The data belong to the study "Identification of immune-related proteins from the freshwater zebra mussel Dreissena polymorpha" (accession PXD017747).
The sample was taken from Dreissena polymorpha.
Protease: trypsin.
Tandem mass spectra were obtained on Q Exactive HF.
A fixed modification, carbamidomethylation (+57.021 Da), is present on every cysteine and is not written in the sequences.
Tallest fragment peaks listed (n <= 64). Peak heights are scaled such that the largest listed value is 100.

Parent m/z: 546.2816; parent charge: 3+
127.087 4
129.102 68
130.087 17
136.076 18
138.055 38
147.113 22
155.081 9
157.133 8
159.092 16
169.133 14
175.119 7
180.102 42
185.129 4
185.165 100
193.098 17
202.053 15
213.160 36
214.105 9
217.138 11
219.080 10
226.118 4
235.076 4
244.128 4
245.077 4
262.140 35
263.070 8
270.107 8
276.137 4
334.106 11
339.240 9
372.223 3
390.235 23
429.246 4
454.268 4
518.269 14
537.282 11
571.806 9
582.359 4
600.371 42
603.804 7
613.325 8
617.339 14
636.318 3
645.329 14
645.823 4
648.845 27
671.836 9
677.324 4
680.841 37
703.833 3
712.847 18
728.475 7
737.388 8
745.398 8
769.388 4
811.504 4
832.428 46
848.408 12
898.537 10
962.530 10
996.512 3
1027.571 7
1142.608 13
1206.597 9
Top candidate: VLAM(ox)DESM(ox)KPIKDK, firm
Elemental formula: C69H121N17O24S2
Error: +1.1 ppm
Explained intensity: 56%
Backbone bonds with an ion: 10 of 13
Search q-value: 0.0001
Protein: Complement component C3 (DPMN_128616, A0A9D4H4B5)
Residues: 146-159
Neutral mass: 1635.823 Da
Annotation: y1 at 147.11, y2 at 262.14, y3 at 390.24, y5 at 600.37, y6 at 728.48, y8 at 962.53, y10 at 1206.60, y10²⁺ at 603.80, y11²⁺ at 677.32, y12²⁺ at 712.85, y13²⁺ at 769.39, b2 at 213.16, y1-H2O at 129.10, y1-NH3 at 130.09, y2-H2O at 244.13, y3-H2O at 372.22, y5-H2O at 582.36, y7-CH4SO at 811.50, y7-H2O²⁺ at 429.25, y8-CH4SO at 898.54, y9-H2O²⁺ at 537.28, y10-CH4SO at 1142.61, y10-CH4SO²⁺ at 571.81, y12-CH4SO²⁺ at 680.84, y12-H2O²⁺ at 703.83, y13-CH4SO²⁺ at 737.39, a2 at 185.17, int(AM(ox)D) at 334.11, int(KPI) at 339.24, int(PIKD) at 454.27